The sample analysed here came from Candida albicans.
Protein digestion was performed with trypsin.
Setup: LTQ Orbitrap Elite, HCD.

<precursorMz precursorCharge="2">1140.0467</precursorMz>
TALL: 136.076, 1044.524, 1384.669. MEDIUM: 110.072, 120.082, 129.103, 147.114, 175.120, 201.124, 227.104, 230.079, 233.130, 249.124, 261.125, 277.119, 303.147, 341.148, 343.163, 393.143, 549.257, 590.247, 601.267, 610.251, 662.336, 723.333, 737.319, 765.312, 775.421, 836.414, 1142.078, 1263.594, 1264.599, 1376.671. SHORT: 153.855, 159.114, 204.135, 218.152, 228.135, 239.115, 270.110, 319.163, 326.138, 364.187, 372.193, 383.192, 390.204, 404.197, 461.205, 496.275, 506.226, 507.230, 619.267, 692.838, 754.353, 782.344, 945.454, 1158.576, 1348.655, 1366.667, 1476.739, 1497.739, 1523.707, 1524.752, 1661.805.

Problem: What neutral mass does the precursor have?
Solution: (m/z − 1.00728) × 2 = 2278.079 Da.

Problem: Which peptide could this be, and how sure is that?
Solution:
1. EFLNDYIPENPGDIITEDGK: 99%

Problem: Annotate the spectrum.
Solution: 147.11 -> y1 +K, 204.14 -> y2 +G, 319.16 -> y3 +D, 549.26 -> y5 +TE, 662.34 -> y6 +I, 775.42 -> y7 +I, 1044.52 -> y10 +PGD, 1158.58 -> y11 +N, 1384.67 -> y13 +PE, 692.84 -> y13²⁺, 1497.74 -> y14 +I, 945.45 -> y17²⁺ +NDY, 277.12 -> b2 +EF, 390.20 -> b3 +L, 619.27 -> b5 +ND, 782.34 -> b6 +Y, 129.10 -> y1-H2O, 1366.67 -> y13-H2O, 372.19 -> b3-H2O, 601.27 -> b5-H2O, 765.31 -> b6-NH3, 249.12 -> a2, 227.10 -> internal PE, 228.14 -> internal LN, 230.08 -> internal ND, 270.11 -> internal PGD, 341.15 -> internal PEN, 343.16 -> internal LND, 383.19 -> internal PGDI, 393.14 -> internal NDY, 506.23 -> internal LNDY, 610.25 -> internal PENPGD, 120.08 -> imm(F), 136.08 -> imm(Y)

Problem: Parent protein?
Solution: tRNA-5-taurinomethyluridine 2-sulfurtransferase (CAALFM_C114330WA, A0A1D8PFW8), residues 266 to 285.